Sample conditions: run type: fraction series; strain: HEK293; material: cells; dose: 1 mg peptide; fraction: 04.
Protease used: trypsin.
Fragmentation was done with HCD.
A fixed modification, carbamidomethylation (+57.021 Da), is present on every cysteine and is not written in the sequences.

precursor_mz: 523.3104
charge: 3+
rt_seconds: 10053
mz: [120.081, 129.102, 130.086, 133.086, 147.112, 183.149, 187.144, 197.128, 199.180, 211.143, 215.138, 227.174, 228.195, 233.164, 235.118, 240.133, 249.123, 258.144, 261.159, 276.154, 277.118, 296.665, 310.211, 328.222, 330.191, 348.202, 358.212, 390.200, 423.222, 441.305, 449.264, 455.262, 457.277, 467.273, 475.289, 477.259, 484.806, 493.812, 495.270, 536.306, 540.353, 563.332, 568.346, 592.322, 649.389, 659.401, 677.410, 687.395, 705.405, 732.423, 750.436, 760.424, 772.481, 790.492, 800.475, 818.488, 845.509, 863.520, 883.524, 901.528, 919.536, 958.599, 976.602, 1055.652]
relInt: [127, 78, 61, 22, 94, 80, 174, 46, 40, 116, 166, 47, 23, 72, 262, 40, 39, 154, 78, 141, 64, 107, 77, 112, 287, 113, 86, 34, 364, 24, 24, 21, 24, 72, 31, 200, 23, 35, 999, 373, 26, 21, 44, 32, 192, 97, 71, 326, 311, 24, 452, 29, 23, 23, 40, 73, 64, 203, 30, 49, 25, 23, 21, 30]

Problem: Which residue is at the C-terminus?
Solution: It is lysine (K).

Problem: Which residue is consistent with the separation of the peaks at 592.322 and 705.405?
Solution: The gap is 113.083, which matches leucine or isoleucine (L/I), residue mass 113.084.

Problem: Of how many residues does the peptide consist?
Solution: The peptide has 13 residues.

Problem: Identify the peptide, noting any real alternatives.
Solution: HPLFPLLTLLFEK (99%)

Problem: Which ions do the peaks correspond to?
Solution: 147.112 is y1; 276.154 is y2; 423.222 is y3; 536.306 is y4; 649.389 is y5; 750.436 is y6; 863.520 is y7; 976.602 is y8; 235.118 is b2; 348.202 is b3; 495.270 is b4; 592.322 is b5; 296.665 is b5(2+); 705.405 is b6; 818.488 is b7; 919.536 is b8; 129.102 is y1-18; 130.086 is y1-17; 258.144 is y2-18; 732.423 is y6-18; 845.509 is y7-18; 958.599 is y8-18; 1055.652 is y9-18; 330.191 is b3-18; 477.259 is b4-18; 687.395 is b6-18; 800.475 is b7-18; 901.528 is b8-18; 467.273 is a4; 677.410 is a6; 790.492 is a7; 183.149 is internal PL-28; 187.144 is internal LT-28; 197.128 is internal LT-18; 199.180 is internal LL-28; 211.143 is internal PL; 215.138 is internal LT; 227.174 is internal LL; 233.164 is internal LF-28; 249.123 is internal FE-28; 261.159 is internal LF; 277.118 is internal FE; 310.211 is internal LLT-18; 328.222 is internal LLT; 358.212 is internal PLF; 390.200 is internal LFE; 441.305 is internal LLTL; 455.262 is internal PLFP; 475.289 is internal TLLF; 568.346 is internal PLFPL; 120.081 is imm(F)

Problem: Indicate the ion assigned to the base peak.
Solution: Assignment for m/z 495.270: b4, i.e. the first 4 residues (HPLF), charge 1+.

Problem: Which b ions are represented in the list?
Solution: b2, b3, b4, b5, b6, b7 and b8.